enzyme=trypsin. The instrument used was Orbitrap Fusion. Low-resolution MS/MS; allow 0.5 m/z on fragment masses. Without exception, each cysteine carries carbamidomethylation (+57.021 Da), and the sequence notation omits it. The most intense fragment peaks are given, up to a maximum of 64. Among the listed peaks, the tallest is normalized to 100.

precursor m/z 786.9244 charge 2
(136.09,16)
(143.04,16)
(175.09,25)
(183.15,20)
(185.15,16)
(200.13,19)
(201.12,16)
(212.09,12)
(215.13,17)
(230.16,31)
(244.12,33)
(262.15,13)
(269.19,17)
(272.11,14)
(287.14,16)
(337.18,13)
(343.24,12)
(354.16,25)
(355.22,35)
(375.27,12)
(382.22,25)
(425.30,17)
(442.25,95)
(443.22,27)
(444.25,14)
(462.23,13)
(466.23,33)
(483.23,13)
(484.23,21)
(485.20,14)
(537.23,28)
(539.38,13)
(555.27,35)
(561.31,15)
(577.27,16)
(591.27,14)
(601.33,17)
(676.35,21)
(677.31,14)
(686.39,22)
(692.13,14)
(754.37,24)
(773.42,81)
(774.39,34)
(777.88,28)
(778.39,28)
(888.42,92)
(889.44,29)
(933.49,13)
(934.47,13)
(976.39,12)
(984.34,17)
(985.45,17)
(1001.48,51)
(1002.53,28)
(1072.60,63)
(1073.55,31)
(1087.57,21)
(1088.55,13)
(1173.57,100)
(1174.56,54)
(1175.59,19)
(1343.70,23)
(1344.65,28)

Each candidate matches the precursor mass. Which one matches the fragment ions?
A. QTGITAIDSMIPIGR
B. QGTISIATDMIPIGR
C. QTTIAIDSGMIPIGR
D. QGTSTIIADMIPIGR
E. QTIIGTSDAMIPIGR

Choice A, QTGITAIDSMIPIGR. b and y ion matches: 14 for A, 6 for B, 7 for C, 6 for D and 7 for E.

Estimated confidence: 99%
Identified fragments:
- y1, 175.09
- b2-H2O, 212.09
- y2-NH3, 215.13
- b2, 230.16
- b3-H2O, 269.19
- b3, 287.14
- b4-H2O, 382.22
- y4-NH3, 425.30
- y4, 442.25
- y4 iso1, 443.22
- b5-H2O, 483.23
- b5-NH3, 484.23
- y5-H2O or y10²⁺, 537.23
- y5 or b6-NH3, 555.27
- y6, 686.39
- y7, 773.42
- y7 iso1, 774.39
- precursor-H2O²⁺, 777.88
- y8, 888.42
- y8 iso1, 889.44
- y9, 1001.48
- y9 iso1, 1002.53
- y10, 1072.60
- y10 iso1, 1073.55
- y11, 1173.57
- y11 iso1, 1174.56
- y13, 1343.70